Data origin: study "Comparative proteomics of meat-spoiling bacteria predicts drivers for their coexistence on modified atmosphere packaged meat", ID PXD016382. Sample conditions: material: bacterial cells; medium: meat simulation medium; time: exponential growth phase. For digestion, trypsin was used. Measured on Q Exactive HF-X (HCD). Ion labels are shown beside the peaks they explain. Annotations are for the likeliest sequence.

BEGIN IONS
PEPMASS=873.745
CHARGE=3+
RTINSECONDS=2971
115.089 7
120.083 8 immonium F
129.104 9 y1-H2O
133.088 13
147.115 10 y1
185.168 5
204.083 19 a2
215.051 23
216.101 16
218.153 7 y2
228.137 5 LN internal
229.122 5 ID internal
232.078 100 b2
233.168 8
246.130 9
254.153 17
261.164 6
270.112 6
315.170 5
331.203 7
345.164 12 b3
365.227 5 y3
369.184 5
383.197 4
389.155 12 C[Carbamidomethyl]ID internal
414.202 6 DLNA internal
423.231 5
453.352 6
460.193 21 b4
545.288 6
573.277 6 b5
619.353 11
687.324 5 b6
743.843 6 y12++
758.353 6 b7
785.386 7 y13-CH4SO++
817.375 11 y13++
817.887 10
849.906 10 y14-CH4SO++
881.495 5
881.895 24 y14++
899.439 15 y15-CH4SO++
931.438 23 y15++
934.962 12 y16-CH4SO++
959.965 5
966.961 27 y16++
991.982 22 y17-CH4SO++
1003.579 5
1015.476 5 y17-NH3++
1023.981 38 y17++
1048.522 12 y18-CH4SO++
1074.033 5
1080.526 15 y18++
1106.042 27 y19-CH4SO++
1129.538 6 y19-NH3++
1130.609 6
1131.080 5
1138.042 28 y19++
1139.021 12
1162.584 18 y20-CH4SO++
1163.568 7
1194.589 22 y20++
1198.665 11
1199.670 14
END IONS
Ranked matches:
1. AC[Carbamidomethyl]IDLNAVEFNRPM[Oxidation]EETM[Oxidation]TFAK, probability 0.99
Molecular formula: C111H175N29O38S3
Explained intensity: 70%
Cleavages seen: 12 of 21
Residues whose order the peaks leave open: A1-C2, N11-T19